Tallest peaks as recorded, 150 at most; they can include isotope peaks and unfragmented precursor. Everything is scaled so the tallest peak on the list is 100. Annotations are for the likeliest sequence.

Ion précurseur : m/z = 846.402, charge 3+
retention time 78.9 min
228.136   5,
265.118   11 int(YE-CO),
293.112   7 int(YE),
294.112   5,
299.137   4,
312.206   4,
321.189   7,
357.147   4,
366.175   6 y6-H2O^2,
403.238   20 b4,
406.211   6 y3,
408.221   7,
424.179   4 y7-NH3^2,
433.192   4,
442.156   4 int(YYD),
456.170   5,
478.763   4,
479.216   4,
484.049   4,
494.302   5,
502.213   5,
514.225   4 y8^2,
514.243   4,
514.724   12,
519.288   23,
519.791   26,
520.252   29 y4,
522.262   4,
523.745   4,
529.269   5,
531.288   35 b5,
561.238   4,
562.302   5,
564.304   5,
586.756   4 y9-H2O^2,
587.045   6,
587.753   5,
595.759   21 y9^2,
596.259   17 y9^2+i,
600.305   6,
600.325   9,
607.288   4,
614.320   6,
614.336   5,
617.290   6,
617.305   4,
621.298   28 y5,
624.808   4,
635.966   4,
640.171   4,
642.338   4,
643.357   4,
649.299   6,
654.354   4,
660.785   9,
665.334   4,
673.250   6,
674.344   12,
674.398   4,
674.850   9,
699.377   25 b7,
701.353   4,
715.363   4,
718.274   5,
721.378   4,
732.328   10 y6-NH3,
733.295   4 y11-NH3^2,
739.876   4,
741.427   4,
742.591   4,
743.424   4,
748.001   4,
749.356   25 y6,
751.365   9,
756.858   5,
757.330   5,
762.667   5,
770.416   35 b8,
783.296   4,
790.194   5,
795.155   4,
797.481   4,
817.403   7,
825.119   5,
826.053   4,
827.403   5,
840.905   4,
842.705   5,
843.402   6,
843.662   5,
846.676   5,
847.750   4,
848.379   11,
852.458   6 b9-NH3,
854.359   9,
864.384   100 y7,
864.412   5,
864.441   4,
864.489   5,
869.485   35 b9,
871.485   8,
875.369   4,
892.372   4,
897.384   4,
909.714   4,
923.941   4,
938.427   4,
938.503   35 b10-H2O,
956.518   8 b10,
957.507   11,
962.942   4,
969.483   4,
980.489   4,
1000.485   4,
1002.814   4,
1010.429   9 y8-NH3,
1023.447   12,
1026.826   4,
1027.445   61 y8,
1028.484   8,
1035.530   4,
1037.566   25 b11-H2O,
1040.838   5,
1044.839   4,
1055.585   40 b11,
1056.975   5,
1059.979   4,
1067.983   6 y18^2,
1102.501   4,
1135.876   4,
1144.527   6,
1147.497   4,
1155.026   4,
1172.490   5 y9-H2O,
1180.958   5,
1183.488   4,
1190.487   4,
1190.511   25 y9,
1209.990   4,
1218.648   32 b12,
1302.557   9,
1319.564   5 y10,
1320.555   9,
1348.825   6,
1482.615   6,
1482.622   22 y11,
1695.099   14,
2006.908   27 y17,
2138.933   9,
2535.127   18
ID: VGVFQPAAVSVYEYYDQTNC[Carbamidomethyl]VK
Confidence in the match: 0.99
Modified residues: carbamidomethylation on C20; Bonds covered: 15 of 21; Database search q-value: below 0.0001; Source protein: Complement C3-like (LOC116042833, A0A8C9X1I5); Residues: 1450-1471; Observed mass: 2536.184 Da; Residues the ladder does not order: V1-F4, P6-A7, C20-K22

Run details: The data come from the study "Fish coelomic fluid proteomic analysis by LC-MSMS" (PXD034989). The digest was prepared with trypsin. Spectrometer: timsTOF Pro.